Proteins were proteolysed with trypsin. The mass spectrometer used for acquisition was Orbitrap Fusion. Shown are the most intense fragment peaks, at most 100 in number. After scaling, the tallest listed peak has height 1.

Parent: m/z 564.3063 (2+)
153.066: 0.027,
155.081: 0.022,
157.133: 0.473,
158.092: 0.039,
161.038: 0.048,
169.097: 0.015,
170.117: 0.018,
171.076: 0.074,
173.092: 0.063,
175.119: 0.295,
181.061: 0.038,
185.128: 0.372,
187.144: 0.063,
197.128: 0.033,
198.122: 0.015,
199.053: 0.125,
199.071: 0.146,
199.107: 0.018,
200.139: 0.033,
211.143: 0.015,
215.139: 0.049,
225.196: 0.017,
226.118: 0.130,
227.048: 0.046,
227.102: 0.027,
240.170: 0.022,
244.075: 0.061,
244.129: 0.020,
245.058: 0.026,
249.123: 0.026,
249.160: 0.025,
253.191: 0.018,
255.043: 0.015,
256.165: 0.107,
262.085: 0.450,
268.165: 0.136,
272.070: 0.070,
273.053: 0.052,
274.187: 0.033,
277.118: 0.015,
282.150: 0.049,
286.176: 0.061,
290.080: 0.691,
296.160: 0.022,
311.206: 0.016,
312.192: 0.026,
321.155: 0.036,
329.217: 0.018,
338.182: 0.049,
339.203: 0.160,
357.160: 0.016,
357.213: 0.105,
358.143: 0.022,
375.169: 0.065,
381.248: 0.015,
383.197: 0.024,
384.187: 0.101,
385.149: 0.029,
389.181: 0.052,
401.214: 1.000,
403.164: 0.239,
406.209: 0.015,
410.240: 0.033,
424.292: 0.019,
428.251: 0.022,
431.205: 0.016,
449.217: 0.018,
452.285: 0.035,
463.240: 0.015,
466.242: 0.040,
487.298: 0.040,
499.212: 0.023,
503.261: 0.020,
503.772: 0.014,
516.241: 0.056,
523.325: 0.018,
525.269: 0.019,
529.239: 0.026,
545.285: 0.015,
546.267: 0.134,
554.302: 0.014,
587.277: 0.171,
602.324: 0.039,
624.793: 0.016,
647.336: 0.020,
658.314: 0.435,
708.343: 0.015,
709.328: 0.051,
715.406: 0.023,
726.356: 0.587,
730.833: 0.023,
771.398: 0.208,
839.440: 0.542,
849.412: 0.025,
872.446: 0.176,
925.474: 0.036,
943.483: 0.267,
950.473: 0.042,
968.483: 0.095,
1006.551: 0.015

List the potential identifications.
AIATLAADPER
Posterior probability: 99%

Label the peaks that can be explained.
int(AT-H2O) (155.08), a2 (157.13), y1-NH3 (158.09), int(AT) (173.09), y1 (175.12), b2 (185.13), int(TL-CO) (187.14), int(TL-H2O) (197.13), int(PE-CO) (199.11), int(TL) (215.14), int(PE) (227.10), b3 (256.17), int(IAT-H2O) (268.17), int(IAT) (286.18), a4 (329.22), b4-H2O (339.20), b4 (357.21), y3-NH3 (384.19), y3 (401.21), b5-H2O (452.29), y9-H2O^2 (463.24), y4-NH3 (499.21), y4 (516.24), b6-H2O (523.33), y5 (587.28), y6 (658.31), y7 (771.40), y8 (872.45), y9-H2O (925.47), y9 (943.48)
Apparently also in the isolation window: C(cam)EIYPQYR (2+, m/z 564.76): b2 (290.08), y2 (338.18), b3 (403.16), y3 (466.24), y5 (726.36), y6 (839.44), y7 (968.48)